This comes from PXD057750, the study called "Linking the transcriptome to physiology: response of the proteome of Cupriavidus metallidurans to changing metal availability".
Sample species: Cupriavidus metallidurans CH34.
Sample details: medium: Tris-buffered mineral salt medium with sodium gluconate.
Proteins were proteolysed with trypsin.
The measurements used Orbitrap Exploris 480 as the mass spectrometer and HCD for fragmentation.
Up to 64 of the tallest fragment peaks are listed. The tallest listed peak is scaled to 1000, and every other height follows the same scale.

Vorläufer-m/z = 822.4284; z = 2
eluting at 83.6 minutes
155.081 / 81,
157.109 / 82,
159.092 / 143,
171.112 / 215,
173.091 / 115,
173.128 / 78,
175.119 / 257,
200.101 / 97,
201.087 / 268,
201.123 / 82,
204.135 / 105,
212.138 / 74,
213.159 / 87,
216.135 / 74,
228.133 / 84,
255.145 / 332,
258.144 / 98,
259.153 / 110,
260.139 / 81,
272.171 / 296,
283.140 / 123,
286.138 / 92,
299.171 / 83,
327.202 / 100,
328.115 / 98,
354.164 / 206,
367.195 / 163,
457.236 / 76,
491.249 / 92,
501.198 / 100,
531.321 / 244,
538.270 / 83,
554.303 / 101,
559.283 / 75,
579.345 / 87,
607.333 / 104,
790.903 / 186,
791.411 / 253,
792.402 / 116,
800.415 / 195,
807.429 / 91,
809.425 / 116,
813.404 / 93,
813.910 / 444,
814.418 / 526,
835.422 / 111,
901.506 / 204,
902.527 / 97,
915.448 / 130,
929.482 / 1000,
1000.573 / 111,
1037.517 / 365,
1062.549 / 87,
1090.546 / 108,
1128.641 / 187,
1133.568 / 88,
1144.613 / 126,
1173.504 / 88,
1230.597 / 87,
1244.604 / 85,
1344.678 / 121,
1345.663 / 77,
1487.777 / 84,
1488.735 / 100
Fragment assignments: 175.119 y1 +R, 272.171 y2 +P, 554.303 y5 +PGQ, 809.425 y8 +PGT, 1037.517 y10 +PM, 607.333 b5, 835.422 b7 +PM, 1090.546 b10 +PGT, 157.109 y1-H2O, 255.145 y2-NH3, 791.411 y8-H2O, 792.402 y8-NH3, 915.448 b8-NH3, 807.429 a7, 1062.549 a10, 813.910 prec-NH3^2, 283.140 int. PGQ, 814.418 prec-NH3^2 iso1
Sequence: RFFGVPMPGTPGQPR, highly likely
Modified residues: none | Error: +1.2 ppm | Matched intensity: 37% | Bonds covered: 5 of 14 | From protein: Probable periplasmic serine endoprotease DegP-like (mucD, Q1LKM7) | Position in protein: 81-95